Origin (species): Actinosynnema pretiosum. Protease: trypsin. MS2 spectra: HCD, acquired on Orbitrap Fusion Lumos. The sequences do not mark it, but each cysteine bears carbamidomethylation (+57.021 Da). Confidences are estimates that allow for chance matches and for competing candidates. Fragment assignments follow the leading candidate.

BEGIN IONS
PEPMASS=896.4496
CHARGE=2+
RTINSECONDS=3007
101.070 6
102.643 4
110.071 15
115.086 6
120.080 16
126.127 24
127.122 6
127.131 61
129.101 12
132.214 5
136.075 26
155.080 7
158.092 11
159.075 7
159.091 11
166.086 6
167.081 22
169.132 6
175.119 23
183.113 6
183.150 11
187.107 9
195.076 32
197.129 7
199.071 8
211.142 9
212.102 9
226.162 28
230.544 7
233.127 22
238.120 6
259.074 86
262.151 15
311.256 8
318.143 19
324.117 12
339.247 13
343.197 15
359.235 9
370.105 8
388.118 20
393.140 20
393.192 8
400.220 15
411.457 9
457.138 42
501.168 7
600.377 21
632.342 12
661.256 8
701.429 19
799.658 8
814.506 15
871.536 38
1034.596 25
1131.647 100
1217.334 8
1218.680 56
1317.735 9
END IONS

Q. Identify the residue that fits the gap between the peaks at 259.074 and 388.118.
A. The gap is 129.044, which matches glutamate (E), residue mass 129.043.

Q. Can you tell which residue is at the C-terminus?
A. It is arginine (R).

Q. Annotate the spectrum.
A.
1131.65,y11
259.07,b2
1218.68,y12
457.14,b4-H2O
871.54,y9
195.08,b2-CH4SO
136.08,imm Y
1034.60,y10
175.12,y1
600.38,y6
388.12,b3
701.43,y7
318.14,PYG internal
814.51,y8
343.20,LTGA internal
324.12,b3-CH4SO
158.09,y1-NH3
1317.74,y13
359.24,y3
187.11,SV internal
370.11,b3-H2O
661.26,b6
159.08,TG internal
101.07,imm Q

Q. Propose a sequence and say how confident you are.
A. (-17.03)-QM(+15.99)ESVSPYGLTGAIIAR [0.99]

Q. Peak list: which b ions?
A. b2, b3 and b6.